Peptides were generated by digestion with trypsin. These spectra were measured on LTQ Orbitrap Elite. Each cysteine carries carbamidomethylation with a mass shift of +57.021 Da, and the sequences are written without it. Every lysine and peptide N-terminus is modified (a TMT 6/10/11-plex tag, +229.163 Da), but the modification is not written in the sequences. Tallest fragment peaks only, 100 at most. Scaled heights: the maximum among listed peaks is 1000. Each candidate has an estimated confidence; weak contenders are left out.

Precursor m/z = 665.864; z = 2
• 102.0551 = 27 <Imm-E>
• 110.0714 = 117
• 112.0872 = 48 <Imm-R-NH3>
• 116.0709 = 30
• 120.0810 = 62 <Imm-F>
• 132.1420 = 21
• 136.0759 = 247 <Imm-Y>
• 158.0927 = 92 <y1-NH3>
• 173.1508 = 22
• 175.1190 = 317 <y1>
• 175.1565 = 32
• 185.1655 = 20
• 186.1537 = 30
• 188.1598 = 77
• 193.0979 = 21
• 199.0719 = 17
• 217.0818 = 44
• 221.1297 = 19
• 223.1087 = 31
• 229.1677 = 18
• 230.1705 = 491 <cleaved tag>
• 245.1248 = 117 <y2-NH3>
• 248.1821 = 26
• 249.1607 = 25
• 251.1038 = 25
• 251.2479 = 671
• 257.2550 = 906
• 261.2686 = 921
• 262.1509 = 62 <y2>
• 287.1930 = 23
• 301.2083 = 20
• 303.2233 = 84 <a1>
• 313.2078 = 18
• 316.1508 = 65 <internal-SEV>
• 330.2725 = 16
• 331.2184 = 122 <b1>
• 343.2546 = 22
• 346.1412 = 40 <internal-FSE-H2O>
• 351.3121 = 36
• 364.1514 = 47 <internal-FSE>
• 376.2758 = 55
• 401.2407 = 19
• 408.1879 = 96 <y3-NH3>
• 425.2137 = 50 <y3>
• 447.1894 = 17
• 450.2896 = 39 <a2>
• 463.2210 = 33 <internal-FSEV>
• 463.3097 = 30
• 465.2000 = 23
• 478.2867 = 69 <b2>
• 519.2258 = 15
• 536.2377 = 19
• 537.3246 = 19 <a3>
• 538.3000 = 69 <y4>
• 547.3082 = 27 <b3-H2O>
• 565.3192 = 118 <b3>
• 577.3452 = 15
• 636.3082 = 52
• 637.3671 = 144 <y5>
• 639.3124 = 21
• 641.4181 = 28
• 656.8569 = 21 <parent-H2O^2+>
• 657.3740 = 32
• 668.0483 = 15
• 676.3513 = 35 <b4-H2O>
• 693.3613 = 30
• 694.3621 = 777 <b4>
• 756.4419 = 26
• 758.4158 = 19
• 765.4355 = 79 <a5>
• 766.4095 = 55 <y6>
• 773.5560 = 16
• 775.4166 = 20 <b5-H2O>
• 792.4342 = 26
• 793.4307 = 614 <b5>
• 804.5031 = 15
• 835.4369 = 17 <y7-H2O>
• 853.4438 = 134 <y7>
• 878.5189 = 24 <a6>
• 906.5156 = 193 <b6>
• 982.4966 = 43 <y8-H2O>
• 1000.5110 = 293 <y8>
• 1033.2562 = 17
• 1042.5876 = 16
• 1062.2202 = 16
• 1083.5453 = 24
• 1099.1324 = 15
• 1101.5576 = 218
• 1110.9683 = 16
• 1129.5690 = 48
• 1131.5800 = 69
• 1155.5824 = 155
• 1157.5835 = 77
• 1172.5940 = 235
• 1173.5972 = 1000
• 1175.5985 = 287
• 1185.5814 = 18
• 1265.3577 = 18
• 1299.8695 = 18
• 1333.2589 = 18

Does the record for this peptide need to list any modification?
No, none.

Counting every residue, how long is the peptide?
A total of 9 residues.

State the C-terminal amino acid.
That is arginine (R).

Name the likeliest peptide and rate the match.
TFSEVIYSR (0.99)

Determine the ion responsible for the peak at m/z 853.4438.
The signal at m/z 853.4438 is annotated y7: the last 7 residues (SEVIYSR), charge 1+.